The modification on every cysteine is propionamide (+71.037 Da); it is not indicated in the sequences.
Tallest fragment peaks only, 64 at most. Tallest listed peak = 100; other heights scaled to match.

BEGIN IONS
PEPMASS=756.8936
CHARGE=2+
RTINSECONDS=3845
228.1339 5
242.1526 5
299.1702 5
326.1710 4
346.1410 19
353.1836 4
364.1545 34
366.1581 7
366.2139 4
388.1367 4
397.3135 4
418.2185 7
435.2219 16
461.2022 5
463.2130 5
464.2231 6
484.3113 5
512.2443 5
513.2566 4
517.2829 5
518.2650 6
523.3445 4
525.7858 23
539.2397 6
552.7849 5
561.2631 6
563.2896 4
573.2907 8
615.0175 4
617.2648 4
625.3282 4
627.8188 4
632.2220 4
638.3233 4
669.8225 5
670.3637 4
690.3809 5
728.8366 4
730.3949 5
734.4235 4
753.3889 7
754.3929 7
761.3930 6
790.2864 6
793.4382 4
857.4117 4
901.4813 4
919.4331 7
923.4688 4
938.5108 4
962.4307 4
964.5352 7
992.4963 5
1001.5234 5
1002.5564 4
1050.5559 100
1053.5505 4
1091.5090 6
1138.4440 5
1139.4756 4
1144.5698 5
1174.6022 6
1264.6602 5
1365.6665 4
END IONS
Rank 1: FTDVPSIQIYSSR (high, 99%)
Chemical formula: C68H105N17O22; Calculated mass: 1511.7620 Da; Precursor error: +7.0 ppm; Cleavages seen: 6 of 12; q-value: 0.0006; Source protein: CLIP-associating protein 2 (CLASP2, O75122); Location: 74-86; Protein's organism: Homo sapiens; Precursor neutral mass: 1511.773 Da; Residues the ladder does not order: F1-T2, P5-I7, Y10-R13
Annotation: 346.1410 = b3-H2O, 364.1545 = b3, 435.2219 = a4, 463.2130 = b4, 512.2443 = y4, 525.7858 = y9^2+, 625.3282 = y5, 753.3889 = y6, 1001.5234 = b9, 1050.5559 = y9, 1264.6602 = y11

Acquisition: Species: Homo sapiens. Conditions of this sample: material: cerebral cortex; clinical group: Alzheimer disease; extract: sarkosyl-insoluble fraction. Proteolysis was carried out with trypsin. Instrument for these spectra: timsTOF Pro.